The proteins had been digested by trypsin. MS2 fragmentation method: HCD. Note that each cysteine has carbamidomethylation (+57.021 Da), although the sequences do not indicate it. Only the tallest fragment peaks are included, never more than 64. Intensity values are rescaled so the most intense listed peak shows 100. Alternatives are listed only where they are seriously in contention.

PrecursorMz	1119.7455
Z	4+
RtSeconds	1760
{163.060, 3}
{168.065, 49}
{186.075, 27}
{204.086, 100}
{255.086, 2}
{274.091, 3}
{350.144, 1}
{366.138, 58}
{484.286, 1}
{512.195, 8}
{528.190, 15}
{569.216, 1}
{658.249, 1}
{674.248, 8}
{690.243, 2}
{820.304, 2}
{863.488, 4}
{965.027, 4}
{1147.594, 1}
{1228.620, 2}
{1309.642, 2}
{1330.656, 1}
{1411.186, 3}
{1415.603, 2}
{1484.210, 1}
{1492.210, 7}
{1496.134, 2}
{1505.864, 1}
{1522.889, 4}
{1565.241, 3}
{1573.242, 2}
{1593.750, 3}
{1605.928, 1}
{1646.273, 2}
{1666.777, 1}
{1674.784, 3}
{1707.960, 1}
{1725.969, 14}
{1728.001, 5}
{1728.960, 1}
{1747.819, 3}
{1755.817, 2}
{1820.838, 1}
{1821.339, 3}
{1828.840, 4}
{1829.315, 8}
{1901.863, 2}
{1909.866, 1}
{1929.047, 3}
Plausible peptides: no peptide assigned